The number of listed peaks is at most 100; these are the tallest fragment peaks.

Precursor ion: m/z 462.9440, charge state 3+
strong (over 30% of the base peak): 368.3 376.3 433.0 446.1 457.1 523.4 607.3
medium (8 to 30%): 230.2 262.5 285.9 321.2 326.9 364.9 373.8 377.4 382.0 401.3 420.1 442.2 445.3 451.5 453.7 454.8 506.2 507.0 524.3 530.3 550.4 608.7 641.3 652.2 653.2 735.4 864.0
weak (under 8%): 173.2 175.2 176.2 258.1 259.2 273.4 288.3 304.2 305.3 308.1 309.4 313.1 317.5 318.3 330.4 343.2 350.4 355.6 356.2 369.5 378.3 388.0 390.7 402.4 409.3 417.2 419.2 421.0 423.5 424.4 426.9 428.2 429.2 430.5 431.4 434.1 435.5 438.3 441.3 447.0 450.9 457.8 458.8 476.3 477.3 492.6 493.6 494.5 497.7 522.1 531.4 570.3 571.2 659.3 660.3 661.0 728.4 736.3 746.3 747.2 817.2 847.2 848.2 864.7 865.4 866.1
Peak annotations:
457.1: prec-H2O+++
607.3: b9++
373.8: y6++
364.9: b5++ or y6-H2O++
550.4: b8++
285.9: b3++
530.3: y4
641.3: b4
442.2: b2
401.3: y3
659.3: y5
288.3: y2
570.3: b3
746.3: y6
531.4: y4 isotope
175.2: y1
660.3: y5 isotope
402.4: y3 isotope
343.2: b1
747.2: y6 isotope
Match: [TMT6plex]-LVQASEELLR
Confidence: very high, 99%
Modifications: a TMT 6/10/11-plex tag on the N-terminus; Formula: C58[13C]4H108N15[15N]O19; Error: +1.5 ppm; Intensity explained: 27%; Backbone bonds with an ion: 9 of 9; Organism: Homo sapiens; Residues the ladder does not order: none

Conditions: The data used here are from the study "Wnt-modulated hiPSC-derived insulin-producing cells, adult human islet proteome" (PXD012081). Organism: Homo sapiens. Conditions of this sample: run type: fraction series; material: hiPSC-derived pancreatic endocrine cells and adult pancreatic islets (mixed in TMT pool); extract: basic pH reversed-phase peptide fraction. Protease used: trypsin. Mass spectrometer Orbitrap Fusion, fragmentation CID. Expect fragment mass errors of up to 0.5 m/z.